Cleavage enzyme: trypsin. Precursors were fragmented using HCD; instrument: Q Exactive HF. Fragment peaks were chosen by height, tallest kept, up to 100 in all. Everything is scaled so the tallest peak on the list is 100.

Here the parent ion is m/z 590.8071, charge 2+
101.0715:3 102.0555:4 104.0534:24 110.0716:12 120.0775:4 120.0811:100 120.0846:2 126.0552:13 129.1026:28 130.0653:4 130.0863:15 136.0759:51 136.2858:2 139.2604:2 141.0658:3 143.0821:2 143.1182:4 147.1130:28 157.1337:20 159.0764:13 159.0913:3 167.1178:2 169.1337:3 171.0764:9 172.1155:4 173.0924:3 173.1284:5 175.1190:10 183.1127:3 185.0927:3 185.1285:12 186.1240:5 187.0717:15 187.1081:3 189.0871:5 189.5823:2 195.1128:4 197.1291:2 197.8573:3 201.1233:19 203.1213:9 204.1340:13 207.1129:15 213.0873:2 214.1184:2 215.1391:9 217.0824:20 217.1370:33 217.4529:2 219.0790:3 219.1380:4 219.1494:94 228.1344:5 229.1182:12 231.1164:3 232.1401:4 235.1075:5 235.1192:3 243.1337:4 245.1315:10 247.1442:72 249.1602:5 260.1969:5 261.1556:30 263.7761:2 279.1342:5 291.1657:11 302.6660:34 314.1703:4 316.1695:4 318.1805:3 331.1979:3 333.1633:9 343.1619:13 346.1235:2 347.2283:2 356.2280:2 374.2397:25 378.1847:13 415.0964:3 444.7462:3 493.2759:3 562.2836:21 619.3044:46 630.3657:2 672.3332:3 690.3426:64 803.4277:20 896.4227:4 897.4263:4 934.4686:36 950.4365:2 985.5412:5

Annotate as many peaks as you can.
y1 147.1130 | y2 204.1340 | y3 291.1657 | y6 562.2836 | y7 619.3044 | y8 690.3426 | y10 934.4686 | b2 247.1442 | b3 378.1847 | y1-H2O 129.1026 | y1-NH3 130.0863 | y2-H2O 186.1240 | y2-NH3 187.1081 | y8-H2O 672.3332 | a2 219.1494 | int. IA-CO 157.1337 | int. PS 185.0927 | int. IA 185.1285 | int. VM-CO 203.1213 | int. MI-CO 217.1370 | int. VM 231.1164 | int. MI 245.1315 | int. MIA 316.1695 | imm M 104.0534 | imm F 120.0811

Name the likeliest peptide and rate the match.
  FVMIAGPSSSGK [very high, 99%]

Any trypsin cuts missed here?
No.